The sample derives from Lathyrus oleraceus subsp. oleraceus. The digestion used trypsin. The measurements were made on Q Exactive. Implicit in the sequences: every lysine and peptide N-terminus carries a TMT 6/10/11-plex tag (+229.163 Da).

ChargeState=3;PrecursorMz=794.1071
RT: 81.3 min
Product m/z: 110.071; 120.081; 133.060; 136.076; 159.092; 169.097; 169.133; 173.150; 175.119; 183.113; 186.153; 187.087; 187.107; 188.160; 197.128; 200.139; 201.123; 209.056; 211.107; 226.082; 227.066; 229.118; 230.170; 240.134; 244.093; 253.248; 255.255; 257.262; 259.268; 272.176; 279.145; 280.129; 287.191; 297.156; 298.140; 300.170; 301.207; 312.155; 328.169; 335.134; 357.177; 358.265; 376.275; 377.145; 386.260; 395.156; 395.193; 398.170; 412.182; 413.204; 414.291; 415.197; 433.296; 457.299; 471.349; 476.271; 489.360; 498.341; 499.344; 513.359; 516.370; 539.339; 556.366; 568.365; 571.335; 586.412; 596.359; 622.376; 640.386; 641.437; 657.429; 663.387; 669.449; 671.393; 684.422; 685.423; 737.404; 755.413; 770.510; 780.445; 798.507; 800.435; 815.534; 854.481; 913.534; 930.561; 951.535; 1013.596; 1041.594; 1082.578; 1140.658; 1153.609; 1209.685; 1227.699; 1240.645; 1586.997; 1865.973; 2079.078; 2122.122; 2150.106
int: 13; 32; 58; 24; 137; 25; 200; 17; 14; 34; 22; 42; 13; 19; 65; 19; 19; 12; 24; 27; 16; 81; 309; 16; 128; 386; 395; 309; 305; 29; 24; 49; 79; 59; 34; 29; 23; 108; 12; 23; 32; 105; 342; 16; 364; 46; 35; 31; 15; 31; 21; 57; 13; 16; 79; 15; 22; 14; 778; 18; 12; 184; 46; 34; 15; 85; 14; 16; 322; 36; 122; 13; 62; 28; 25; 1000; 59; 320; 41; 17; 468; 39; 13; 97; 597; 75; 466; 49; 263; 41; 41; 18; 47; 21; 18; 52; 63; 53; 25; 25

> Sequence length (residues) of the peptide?
The peptide has 17 residues.

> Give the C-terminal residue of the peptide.
That is lysine (K).

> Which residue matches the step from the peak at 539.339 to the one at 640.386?
For a gap of 101.047, the match is threonine (T), with residue mass 101.048.

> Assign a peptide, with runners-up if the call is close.
GVIWLDQVSAMPVDTYK
Match probability: 0.99

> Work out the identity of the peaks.
376.28  y1
539.34  y2
640.39  y3
755.41  y4
854.48  y5
951.54  y6
476.27  y6 2+
1082.58  y7
1153.61  y8
1240.65  y9
287.19  b1
386.26  b2
499.34  b3
685.42  b4
798.51  b5
913.53  b6
1041.59  b7
1140.66  b8
1227.70  b9
622.38  y3-H2O
737.40  y4-H2O
1209.69  b9-H2O
358.27  a2
471.35  a3
657.43  a4
770.51  a5
1013.60  a7
169.10  int(VS-H2O)
169.13  int(PV-CO)
187.11  int(VS)
197.13  int(PV)
201.12  int(LD-CO)
229.12  int(LD)
244.09  int(DQ)
272.18  int(IW-CO)
300.17  int(IW)
312.16  int(PVD)
328.17  int(MPV)
357.18  int(LDQ)
413.20  int(PVDT)
415.20  int(WLD)
136.08  Y immonium
159.09  W immonium
230.17  tag ion

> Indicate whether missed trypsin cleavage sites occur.
No missed sites.

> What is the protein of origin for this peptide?
Aspartate-semialdehyde dehydrogenase-like protein (KIW84_032772, A0A9D4XWN3, Pisum sativum), residues 218 to 234 (shared; other genes: 5).

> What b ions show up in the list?
b1, b2, b3, b4, b5, b6, b7, b8 and b9.

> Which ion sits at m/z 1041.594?
At m/z 1041.594 the ion is b7, which denotes the first 7 residues (GVIWLDQ), charge 1+.